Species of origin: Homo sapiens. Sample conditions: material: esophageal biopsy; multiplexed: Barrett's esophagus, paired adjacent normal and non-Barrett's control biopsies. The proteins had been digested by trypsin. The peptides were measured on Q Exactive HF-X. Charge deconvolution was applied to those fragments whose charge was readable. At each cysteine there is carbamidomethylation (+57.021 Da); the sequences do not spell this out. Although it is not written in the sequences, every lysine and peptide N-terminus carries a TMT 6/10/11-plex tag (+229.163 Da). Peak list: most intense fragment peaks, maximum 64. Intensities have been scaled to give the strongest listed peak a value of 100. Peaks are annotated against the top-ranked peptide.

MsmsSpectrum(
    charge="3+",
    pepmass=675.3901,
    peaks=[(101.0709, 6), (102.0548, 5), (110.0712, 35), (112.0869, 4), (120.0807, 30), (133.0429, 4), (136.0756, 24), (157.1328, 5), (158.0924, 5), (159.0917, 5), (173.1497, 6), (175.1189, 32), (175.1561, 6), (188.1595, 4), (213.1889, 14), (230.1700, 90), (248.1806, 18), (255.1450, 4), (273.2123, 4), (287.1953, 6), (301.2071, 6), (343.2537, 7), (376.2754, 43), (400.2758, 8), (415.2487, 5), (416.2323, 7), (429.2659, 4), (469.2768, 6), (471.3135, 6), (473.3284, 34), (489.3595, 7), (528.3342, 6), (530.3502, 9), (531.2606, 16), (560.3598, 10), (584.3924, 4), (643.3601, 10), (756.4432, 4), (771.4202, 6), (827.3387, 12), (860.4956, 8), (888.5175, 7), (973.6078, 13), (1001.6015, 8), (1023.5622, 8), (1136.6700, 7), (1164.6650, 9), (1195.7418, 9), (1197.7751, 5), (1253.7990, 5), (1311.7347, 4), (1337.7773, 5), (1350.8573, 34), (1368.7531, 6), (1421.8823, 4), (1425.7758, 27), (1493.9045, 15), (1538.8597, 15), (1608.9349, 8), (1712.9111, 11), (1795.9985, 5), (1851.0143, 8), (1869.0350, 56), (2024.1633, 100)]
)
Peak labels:
Imm-R-NH3: 112.0869
Imm-F: 120.0807
Imm-Y: 136.0756
y1-NH3: 158.0924
y1: 175.1189
intact tag: 230.1700
a1: 273.2123
b1: 301.2071
b2: 416.2323
y4-NH3: 469.2768
b3: 531.2606
y8: 860.4956
b4: 888.5175
a5: 973.6078
b5: 1001.6015
y9: 1023.5622
a6: 1136.6700
b6: 1164.6650
b7: 1311.7347
b8: 1368.7531
b9: 1425.7758
y11: 1493.9045
b10: 1538.8597
y12: 1608.9349
precursor: 2024.1633
Assignment: ADDKIYFGGLPTLR
Match confidence: very high, 99%
PTMs: only the fixed ones | Elemental formula: C88[13C]8H152N20[15N]2O25 | Monoisotopic mass: 2023.1508 Da | Error: -1.2 ppm | Explained intensity: 52% | Cleavages seen: 11 of 13 | From protein: Laminin subunit alpha-2 (LAMA2, P24043) | Protein positions: 2464-2477 | Organism: Homo sapiens | Precursor neutral mass: 2023.148 Da